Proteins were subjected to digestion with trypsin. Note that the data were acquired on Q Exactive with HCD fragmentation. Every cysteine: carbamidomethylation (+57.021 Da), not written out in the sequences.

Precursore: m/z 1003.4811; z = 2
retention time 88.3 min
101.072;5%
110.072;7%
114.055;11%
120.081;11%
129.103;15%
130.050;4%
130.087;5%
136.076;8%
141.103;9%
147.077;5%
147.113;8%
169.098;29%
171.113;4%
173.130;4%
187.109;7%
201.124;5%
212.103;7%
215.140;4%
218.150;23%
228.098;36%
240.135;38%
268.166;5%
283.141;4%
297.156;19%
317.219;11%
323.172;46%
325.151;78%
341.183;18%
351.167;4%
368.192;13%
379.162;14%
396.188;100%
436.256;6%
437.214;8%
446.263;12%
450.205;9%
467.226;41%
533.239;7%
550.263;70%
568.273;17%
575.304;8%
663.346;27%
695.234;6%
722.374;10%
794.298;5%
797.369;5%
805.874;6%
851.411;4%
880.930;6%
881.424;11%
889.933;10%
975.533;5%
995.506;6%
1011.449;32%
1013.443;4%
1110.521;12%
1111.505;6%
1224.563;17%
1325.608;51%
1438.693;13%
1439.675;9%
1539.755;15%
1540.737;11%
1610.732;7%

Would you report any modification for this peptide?
Yes, acetylation on the N-terminus.

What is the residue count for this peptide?
Peptide length = 18 residues.

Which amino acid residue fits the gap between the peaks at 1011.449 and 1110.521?
Subtraction gives 99.072, which matches the residue mass of valine (V) (99.068).

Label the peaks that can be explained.
b1 114.055
immonium F 120.081
y1-H2O 129.103
y1-NH3 130.087
internal PA-CO 141.103
y1 147.113
internal PA 169.098
internal VA 171.113
y2-NH3 201.124
internal NP 212.103
internal TI 215.140
y2 218.150
b2 228.098
internal PAA 240.135
internal NPA 283.141
a3 297.156
y3 317.219
b3 325.151
internal PAAT 341.183
a4 368.192
b4-NH3 379.162
b4 396.188
y4 446.263
b5-NH3 450.205
b5 467.226
b6-H2O 550.263
b6 568.273
y5 575.304
b7-H2O 663.346
y6 722.374
y14-NH3^2 797.369
y7 851.411
y16-H2O^2 880.930
y16-NH3^2 881.424
y16^2 889.933
b10 995.506
y8 1011.449
y9 1110.521
y10 1224.563
y11 1325.608
y12 1438.693
y13 1539.755

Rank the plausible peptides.
[Acetyl]-ANPAATITNVCEFEEVAK (very high)

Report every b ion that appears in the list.
b1, b2, b3, b4, b5, b6 and b10.

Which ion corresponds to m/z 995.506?
It is b10 at m/z 995.506: the first 10 residues (ANPAATITNV), charge 1+.